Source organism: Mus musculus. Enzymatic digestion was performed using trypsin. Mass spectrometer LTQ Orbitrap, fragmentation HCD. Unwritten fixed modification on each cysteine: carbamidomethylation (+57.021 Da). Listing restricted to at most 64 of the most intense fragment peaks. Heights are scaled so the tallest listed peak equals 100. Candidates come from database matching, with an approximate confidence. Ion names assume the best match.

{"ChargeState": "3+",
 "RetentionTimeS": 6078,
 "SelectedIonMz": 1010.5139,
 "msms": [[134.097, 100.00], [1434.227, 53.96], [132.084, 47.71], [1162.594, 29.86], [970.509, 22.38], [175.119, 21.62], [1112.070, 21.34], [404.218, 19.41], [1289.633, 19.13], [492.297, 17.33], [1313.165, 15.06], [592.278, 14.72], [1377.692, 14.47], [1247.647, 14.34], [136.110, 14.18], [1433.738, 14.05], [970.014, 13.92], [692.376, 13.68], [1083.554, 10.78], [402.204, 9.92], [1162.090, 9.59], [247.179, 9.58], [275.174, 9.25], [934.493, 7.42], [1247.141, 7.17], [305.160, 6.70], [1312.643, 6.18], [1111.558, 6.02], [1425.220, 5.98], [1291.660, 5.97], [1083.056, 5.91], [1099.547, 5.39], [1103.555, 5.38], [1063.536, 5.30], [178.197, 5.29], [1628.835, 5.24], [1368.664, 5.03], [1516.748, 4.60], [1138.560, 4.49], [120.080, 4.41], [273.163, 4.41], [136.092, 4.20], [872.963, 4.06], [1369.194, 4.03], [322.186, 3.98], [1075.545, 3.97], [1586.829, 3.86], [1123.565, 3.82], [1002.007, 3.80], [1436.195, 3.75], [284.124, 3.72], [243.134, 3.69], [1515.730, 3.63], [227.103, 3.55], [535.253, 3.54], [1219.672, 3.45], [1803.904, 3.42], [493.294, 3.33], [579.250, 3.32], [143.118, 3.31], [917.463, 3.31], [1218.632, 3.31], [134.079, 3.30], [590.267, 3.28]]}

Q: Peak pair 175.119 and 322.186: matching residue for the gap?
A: A gap of 147.067 fits phenylalanine (F), residue mass 147.068.

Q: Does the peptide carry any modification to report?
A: Yes, report a deuterated dimethyl label on the N-terminus.

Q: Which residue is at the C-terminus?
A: Arginine (R).

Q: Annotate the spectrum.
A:
- y1, 175.119
- y2, 322.186
- y4, 492.297
- y6, 692.376
- y8, 934.493
- y9, 1063.536
- y11, 1289.633
- y15++, 872.963
- y17++, 970.014
- y19++, 1083.056
- y20++, 1111.558
- y21++, 1162.090
- y22++, 1218.632
- y23++, 1247.141
- y24++, 1312.643
- y26++, 1433.738
- y2-NH3, 305.160
- y7-H2O++, 402.204
- y8-NH3, 917.463
- y13-NH3, 1515.730
- y14-NH3, 1628.835
- y25-NH3++, 1368.664
- y26-NH3++, 1425.220
- a1, 136.110
- GPE internal, 284.124
- immonium F, 120.080
- y17++ iso1, 970.509
- y19++ iso1, 1083.554
- y23++ iso1, 1247.647

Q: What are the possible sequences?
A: [Dimethyl:2H(4)]-MLEMGITGPEGHVLSRPEELEAEAVFR
Probability: 0.90

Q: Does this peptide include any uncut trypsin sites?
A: Count: 0.